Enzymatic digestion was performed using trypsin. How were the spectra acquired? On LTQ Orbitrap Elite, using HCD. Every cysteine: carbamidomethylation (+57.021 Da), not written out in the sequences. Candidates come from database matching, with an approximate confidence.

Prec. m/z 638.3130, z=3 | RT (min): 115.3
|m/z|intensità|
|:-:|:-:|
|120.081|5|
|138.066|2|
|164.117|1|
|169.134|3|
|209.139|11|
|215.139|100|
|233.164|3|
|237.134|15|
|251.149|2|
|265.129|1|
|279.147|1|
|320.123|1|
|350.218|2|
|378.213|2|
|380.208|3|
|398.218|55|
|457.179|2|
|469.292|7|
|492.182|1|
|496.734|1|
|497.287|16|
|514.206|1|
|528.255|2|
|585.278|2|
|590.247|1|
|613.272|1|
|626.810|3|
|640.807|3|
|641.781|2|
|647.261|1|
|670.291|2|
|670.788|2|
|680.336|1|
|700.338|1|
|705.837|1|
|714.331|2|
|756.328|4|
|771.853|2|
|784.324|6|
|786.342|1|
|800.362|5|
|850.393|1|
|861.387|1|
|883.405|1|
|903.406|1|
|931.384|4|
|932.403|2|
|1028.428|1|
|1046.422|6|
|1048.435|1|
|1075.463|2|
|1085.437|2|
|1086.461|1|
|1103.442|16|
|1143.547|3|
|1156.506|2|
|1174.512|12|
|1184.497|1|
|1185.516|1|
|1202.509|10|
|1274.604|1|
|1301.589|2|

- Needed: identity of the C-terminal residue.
  Valine, i.e. V.

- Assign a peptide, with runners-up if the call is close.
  {"FLHVPDTFEGHFDGVPV": "99%"}

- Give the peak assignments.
  F immonium = 120.081, int HV-CO = 209.139, y2 = 215.139, a2 = 233.164, int HV = 237.134, int LH = 251.149, int FDG = 320.123, int LHV = 350.218, b3-H2O = 380.208, b3 = 398.218, a4 = 469.292, b4 = 497.287, int PDTFE = 590.247, b11++ = 640.807, b13++ = 771.853, b14++ = 800.362, b10 = 1143.547, y12-H2O = 1301.589

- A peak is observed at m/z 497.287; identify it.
  That's b4 at m/z 497.287, in other words the first 4 residues (FLHV), charge 1+.

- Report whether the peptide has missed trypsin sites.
  No.

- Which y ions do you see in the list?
  y2.

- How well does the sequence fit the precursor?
  From the calculated m/z, 638.3125, an error of +0.8 ppm follows.